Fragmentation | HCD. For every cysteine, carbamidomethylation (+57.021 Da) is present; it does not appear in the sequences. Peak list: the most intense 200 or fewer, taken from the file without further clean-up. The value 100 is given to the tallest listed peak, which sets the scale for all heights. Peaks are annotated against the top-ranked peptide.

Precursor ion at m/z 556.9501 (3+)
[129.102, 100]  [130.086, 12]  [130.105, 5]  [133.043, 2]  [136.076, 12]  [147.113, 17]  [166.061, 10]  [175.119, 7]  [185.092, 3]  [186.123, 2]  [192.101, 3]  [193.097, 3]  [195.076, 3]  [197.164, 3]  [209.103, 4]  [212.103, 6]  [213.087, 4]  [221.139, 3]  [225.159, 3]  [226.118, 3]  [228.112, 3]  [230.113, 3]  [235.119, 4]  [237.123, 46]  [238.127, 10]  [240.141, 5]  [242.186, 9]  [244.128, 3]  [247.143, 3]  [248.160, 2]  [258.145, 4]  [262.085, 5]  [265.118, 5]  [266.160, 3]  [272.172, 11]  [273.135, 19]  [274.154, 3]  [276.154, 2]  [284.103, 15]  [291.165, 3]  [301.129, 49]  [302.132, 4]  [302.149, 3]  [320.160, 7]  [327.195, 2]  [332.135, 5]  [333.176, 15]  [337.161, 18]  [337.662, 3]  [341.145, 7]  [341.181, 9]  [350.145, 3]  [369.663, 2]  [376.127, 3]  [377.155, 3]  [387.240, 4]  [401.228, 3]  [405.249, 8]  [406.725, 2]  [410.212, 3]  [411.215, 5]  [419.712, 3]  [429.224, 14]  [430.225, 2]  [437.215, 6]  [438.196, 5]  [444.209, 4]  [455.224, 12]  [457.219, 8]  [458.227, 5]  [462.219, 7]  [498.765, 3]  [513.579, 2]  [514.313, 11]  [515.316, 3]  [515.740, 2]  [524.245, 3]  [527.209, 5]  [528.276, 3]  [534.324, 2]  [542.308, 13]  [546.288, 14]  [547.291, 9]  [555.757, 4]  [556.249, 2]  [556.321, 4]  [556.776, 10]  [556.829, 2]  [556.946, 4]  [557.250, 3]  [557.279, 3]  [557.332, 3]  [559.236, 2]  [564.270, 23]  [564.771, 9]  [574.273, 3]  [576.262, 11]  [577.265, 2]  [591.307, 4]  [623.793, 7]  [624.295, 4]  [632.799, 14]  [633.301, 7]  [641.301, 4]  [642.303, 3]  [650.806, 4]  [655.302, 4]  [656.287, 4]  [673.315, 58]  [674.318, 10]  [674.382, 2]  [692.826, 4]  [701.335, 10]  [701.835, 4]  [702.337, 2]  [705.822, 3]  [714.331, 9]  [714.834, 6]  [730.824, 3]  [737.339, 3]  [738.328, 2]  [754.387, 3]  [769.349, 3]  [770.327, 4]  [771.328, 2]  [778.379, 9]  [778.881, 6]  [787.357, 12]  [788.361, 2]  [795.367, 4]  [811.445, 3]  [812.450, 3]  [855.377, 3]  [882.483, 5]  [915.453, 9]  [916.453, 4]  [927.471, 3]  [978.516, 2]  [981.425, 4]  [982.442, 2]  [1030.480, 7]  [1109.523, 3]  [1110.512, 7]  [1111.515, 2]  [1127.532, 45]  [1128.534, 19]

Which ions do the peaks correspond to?
147.11: y1 +K, 276.15: y2 +E, 333.18: y3 +G, 462.22: y4 +E, 576.26: y5 +N, 673.32: y6 +P, 337.16: y6++, 787.36: y7 +N, 915.45: y8 +K, 1030.48: y9 +D, 515.74: y9++, 1127.53: y10 +P, 564.27: y10++, 632.80: y11++ +H, 714.33: y12++ +Y, 778.38: y13++ +K, 242.19: b2 +LK, 405.25: b3 +Y, 542.31: b4 +H, 754.39: b6 +PD, 882.48: b7 +K, 498.77: b8++ +N, 129.10: y1-H2O, 130.09: y1-NH3, 258.15: y2-H2O, 444.21: y4-H2O, 559.24: y5-NH3, 655.30: y6-H2O, 656.29: y6-NH3, 769.35: y7-H2O, 770.33: y7-NH3, 1109.52: y10-H2O, 1110.51: y10-NH3, 623.79: y11-H2O++, 705.82: y12-NH3++, 225.16: b2-NH3, 387.24: b3-H2O, 978.52: b8-H2O, 514.31: a4, 556.95: p+++, 185.09: int. PD-CO, 212.10: int. NP, 213.09: int. PD, 235.12: int. HP, 244.13: int. DK, 273.14: int. YH-CO, 301.13: int. YH, 341.15: int. PNE, 341.18: int. PDK, 350.15: int. HPD, 429.22: int. KYH, 455.22: int. PDKN, 527.21: int. PNEGE, 136.08: Imm-Y, 130.11: y1-H2O M+1, 302.13: int. YH M+1, 337.66: y6++ M+1, 430.23: int. KYH M+1, 515.32: a4 M+1, 557.28: p+++ M+1, 564.77: y10++ M+1, 577.27: y5 M+1, 624.30: y11-H2O++ M+1, 633.30: y11++ M+1, 674.32: y6 M+1, 714.83: y12++ M+1, 771.33: y7-NH3 M+1, 778.88: y13++ M+1, 788.36: y7 M+1, 916.45: y8 M+1, 1111.52: y10-NH3 M+1, 1128.53: y10 M+1

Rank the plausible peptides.
LKYHPDKNPNEGEK
Conf.: near certain

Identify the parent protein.
DnaJ homolog subfamily A member 1 (DNAJA1, P31689), residues 31 to 44.

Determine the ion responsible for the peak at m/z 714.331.
m/z 714.331 is labelled y12++, which refers to the last 12 residues (YHPDKNPNEGEK), charge 2+.

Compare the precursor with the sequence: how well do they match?
The m/z calculates to 556.9495, so the error is +1.0 ppm.